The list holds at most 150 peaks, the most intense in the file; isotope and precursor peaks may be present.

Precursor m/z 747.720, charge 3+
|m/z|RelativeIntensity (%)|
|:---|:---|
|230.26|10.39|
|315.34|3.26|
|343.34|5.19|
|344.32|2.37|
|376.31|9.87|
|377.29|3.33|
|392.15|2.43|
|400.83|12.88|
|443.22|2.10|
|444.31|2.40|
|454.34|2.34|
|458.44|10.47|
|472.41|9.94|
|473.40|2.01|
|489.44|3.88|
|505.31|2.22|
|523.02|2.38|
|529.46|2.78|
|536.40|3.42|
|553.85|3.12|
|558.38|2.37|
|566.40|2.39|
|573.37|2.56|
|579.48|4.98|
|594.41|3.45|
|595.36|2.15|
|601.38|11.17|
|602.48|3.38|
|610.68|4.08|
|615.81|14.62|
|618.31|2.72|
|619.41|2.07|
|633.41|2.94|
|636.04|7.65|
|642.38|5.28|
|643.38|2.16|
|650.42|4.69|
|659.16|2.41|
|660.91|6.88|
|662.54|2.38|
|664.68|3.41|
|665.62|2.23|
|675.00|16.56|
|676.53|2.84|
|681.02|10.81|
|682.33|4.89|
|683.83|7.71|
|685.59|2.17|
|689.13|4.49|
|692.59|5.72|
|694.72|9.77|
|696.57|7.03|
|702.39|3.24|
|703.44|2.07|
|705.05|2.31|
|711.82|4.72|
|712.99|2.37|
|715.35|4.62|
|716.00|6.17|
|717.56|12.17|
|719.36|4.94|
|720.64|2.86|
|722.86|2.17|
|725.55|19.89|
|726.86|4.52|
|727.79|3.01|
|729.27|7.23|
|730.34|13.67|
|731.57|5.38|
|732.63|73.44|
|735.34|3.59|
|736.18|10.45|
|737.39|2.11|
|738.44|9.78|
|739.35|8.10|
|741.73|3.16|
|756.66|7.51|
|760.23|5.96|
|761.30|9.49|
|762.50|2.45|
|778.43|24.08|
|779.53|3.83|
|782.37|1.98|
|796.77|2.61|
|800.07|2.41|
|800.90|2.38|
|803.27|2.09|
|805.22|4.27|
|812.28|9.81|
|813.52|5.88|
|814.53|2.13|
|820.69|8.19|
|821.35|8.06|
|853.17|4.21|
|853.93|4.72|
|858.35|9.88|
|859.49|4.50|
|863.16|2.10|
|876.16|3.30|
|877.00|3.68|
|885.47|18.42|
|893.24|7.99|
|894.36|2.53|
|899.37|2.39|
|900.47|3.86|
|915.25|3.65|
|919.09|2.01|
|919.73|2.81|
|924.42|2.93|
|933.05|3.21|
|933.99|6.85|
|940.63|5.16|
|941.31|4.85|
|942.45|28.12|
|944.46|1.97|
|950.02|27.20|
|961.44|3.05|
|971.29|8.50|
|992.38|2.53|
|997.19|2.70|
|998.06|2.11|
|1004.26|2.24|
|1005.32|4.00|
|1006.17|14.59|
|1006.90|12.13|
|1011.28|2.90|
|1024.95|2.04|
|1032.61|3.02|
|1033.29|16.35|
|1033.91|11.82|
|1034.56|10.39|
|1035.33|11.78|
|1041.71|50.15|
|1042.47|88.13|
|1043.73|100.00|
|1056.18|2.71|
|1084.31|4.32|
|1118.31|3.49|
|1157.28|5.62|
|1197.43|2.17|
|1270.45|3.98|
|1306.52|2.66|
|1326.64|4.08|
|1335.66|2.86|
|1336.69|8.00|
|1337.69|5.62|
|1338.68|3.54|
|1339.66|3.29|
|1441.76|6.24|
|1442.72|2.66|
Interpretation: (tmt)-LEEEQIILEDQNC(cam)K(tmt) with a sodium ion in place of a proton (+21.982 Da); the site is not settled (fairly high)
Organism: Homo sapiens
Measured neutral mass: 2240.138 Da
Peak identities: y1 at 376.31, y2 at 536.40, y3 at 650.42, y4 at 778.43, y5^2+ at 458.44, y11^2+ at 821.35, y12^2+ at 885.47, y13^2+ at 950.02, b1 at 343.34, b2 at 472.41, b3 at 601.38, b4 at 730.34, b5 at 858.35, b10^2+ at 732.63, y4-NH3 at 761.30, a3 at 573.37, y1 isotope at 377.29, b2 isotope at 473.40, b3 isotope at 602.48, y4-NH3 isotope at 762.50, y4 isotope at 779.53, b5 isotope at 859.49

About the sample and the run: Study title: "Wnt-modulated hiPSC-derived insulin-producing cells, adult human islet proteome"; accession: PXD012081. Organism(s): Homo sapiens. Recorded for this sample: run type: fraction series; material: hiPSC-derived pancreatic endocrine cells and adult pancreatic islets (mixed in TMT pool); extract: basic pH reversed-phase peptide fraction. Protease: trypsin. The measurements used Orbitrap Fusion as the mass spectrometer and CID for fragmentation. Fragment m/z values are accurate only to about 0.5.